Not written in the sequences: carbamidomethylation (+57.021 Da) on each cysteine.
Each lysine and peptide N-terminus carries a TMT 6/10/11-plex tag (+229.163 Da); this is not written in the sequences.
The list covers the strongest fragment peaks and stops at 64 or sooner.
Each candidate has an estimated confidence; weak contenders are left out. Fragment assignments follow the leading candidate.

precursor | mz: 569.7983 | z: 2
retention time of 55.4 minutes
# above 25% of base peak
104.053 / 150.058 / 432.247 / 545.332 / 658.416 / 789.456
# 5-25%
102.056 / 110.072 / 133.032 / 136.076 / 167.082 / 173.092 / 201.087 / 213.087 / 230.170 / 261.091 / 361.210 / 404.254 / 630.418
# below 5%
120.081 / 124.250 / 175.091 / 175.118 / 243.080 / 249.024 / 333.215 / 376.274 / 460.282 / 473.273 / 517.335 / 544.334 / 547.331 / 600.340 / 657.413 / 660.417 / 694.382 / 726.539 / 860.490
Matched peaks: Imm-E at 102.056 | Imm-M at 104.053 | y1 at 150.058 | int AE-CO at 173.092 | int AE at 201.087 | tag ion at 230.170 | y2-H2O at 261.091 | a1 at 333.215 | b1 at 361.210 | a2 at 404.254 | b2 at 432.247 | a3 at 517.335 | b3 at 545.332 | a4 at 630.418 | b4 at 658.416 | b5 at 789.456 | b6 at 860.490
Candidates:
#1 MALLMAEM [very high, 99%]
Theoretical neutral mass: 1137.5799 Da
Bonds covered: 7 of 7
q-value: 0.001
Taxon: Homo sapiens
Peptide ends: one end was not made by the enzyme

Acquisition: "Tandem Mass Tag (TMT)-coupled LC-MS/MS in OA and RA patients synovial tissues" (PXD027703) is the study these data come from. Sample source (organism): Homo sapiens. Recorded for this sample: run type: fraction series; material: synovial tissue; mixed groups: rheumatoid arthritis pools and osteoarthritis pools; extract: high pH reversed-phase peptide fraction. Protein cleavage by trypsin. Instrument = Q Exactive; fragmentation = HCD.